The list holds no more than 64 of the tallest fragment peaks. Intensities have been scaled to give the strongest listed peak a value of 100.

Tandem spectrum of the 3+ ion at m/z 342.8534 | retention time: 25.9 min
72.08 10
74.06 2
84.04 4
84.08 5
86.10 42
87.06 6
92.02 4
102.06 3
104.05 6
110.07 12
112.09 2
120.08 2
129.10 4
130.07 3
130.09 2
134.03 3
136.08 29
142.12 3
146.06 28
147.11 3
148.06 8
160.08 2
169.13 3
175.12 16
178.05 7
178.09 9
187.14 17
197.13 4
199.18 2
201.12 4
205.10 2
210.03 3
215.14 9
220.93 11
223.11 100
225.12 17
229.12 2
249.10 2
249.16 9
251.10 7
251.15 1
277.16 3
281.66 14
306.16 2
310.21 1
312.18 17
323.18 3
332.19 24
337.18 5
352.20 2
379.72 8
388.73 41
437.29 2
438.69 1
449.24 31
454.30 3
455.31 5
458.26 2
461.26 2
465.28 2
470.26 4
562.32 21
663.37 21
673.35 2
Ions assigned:
y1 175.12
y2 312.18
y3 449.24
y3(2+) 225.12
y4 562.32
y4(2+) 281.66
y5 663.37
y5(2+) 332.19
y6(2+) 388.73
y7(2+) 470.26
b2 251.10
y5-H2O(2+) 323.18
y6-H2O(2+) 379.72
y7-H2O(2+) 461.26
a2 223.11
prec-NH3(3+) 337.18
int(LT-CO) 187.14
int(LT-H2O) 197.13
int(LT) 215.14
int(YL-CO) 249.16
int(IH) 251.15
int(YL) 277.16
int(TIH) 352.20
int(LTIH) 465.28
Imm-T 74.06
Imm-L/I 86.10
Imm-H 110.07
Imm-R-NH3 112.09
Imm-Y 136.08
Top hit: SYLTIHHR
Estimated confidence: very strong, 99%
Modifications: none | Elemental formula: C46H71N15O12 | Calculated monoisotopic mass: 1025.5407 Da | Explained intensity: 75% | Bonds covered: 7 of 7 | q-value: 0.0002 | Precursor neutral mass: 1025.538 Da

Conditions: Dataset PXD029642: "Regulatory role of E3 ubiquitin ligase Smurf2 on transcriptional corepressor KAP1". The sample originates from Homo sapiens. The sample: strain: HEK293T; material: cells; genotype: FLAG-KAP1 overexpression. The protease used was trypsin. MS instrument: Q Exactive | fragmentation: HCD.